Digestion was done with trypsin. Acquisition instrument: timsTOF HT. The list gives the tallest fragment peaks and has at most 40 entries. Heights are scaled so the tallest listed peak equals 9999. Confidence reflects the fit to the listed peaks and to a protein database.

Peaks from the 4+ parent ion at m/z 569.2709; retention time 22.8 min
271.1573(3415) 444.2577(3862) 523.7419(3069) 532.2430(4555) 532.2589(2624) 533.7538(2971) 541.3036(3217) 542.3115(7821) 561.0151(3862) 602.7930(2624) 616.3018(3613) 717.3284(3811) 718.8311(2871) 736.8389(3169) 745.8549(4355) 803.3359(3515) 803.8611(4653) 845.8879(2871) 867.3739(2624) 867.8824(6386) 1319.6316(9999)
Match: KRGEHPDDQPASDGDQPPATR (confidence 90%)
Modified residues: none
Theoretical neutral mass: 2273.0421 Da
Bond coverage: 6 of 20
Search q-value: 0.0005
Order not shown by the fragments: K1-Q9, P10-A11, S12-D13, G14-D15, P18-R21
Peaks accounted for: y5²⁺ at 271.1573 | y4 at 444.2577 | b9-NH3²⁺ at 523.7419 | b9²⁺ at 532.2430 | y5 at 541.3036 | b11²⁺ at 616.3018 | b13²⁺ at 717.3284 | y14-H2O²⁺ at 718.8311 | b14-H2O²⁺ at 736.8389 | b15²⁺ at 803.3359 | b16²⁺ at 867.3739